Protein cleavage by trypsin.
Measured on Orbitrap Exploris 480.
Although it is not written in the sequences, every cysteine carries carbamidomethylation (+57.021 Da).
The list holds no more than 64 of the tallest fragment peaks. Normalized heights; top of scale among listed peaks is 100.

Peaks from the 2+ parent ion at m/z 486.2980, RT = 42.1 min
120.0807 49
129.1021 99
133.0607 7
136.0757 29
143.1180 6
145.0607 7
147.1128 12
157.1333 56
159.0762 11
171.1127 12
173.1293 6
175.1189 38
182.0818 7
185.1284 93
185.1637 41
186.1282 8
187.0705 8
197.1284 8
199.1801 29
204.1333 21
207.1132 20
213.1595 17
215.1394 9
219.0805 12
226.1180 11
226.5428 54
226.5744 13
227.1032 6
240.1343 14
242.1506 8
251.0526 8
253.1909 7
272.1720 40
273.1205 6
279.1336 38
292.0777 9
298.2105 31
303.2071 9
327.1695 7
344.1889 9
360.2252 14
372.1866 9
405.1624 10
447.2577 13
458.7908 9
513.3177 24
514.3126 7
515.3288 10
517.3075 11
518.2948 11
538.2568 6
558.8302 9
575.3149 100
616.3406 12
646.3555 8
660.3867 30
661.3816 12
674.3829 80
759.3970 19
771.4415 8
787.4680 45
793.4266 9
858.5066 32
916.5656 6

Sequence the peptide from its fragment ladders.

From precursor m/z 486.2980 and charge 2+, the neutral mass comes to 970.581 Da.

y-ion series, C-terminus onward, starting at 19.018 (water plus a proton):
y1 147.1128: +128.0950 = K
y2 204.1333: +57.0205 = G
y3 303.2071: +99.0738 = V
y4 360.2252: +57.0181 = G
y5 447.2577: +87.0325 = S
y6 518.2948: +71.0371 = A
y7 575.3149: +57.0201 = G
y8 674.3829: +99.0680 = V
y9 787.4680: +113.0851 = L/I
y10 858.5066: +71.0386 = A
What remains between the final y ion and the whole peptide (MH+)? 113.08 = L/I

b ions in order from the N-terminus, measured from a proton (1.007):
b2 185.1284: +184.1211 = a gap, perhaps A + L/I
b3 298.2105: +113.0821 = L/I

The sequence assigned to this spectrum is IAIVGASGVGK, and its computed mass is 970.581 Da. The masses do not tell L from I, so that choice is not read from the ladders.

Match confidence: 99%
Peaks accounted for: y1 (147.11), y2 (204.13), y3 (303.21), y4 (360.23), y5 (447.26), y6 (518.29), y7 (575.31), y8 (674.38), y9 (787.47), y10 (858.51), b2 (185.13), b3 (298.21), y1-H2O (129.10), a2 (157.13), int. GASG (273.12)